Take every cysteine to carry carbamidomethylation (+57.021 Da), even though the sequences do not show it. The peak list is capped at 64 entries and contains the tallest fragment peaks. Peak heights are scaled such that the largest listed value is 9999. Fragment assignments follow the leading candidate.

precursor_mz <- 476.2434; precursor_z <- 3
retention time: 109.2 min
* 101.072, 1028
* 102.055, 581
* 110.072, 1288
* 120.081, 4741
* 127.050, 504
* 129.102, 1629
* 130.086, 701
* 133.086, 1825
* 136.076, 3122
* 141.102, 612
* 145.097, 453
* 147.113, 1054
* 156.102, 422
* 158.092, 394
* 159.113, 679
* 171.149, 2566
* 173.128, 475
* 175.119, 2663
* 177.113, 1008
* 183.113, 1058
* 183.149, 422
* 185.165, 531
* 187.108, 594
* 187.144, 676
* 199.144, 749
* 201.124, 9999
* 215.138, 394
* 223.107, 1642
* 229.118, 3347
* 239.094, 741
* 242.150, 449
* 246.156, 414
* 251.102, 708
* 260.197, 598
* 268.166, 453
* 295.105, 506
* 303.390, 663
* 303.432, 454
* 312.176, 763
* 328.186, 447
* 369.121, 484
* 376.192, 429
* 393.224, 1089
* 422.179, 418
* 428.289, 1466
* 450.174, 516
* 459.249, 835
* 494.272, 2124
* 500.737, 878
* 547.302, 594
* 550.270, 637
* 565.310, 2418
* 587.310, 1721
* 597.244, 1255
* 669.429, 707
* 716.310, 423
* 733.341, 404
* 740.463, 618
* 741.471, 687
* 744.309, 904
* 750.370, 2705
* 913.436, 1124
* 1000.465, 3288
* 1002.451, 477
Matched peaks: y1 +R 175.119, y2 +H 312.176, y3 +F 459.249, y4 +Q 587.310, y5 +Y 750.370, y6 +Y 913.436, y7 +S 1000.465, y7^2 500.737, y8^2 +V 550.270, b2 +DL 229.118, b3 +V 328.186, y1-NH3 158.092, y5-NH3 733.341, a2 201.124, VS-CO internal 159.113, VV-CO internal 171.149, VS internal 187.108, VV internal 199.144, SY-CO internal 223.107, SY internal 251.102, Q immonium 101.072, H immonium 110.072, F immonium 120.081, Y immonium 136.076
Matches:
1. DLVVSYYQFHR	99%
Molecular formula: C67H95N17O18
Theoretical neutral mass: 1425.7041 Da
Precursor mass error: +3.0 ppm
Matched intensity: 60%
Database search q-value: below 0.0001
Protein: Sulfotransferase 4A1 (SULT4A1, Q9BR01)
Protein positions: 137-147
Residues whose order the peaks leave open: D1-L2

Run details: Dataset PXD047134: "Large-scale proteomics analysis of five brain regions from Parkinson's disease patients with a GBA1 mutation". The material is from Homo sapiens. The digestion used trypsin. Peptides were fragmented with HCD and the spectra were recorded on Q Exactive HF.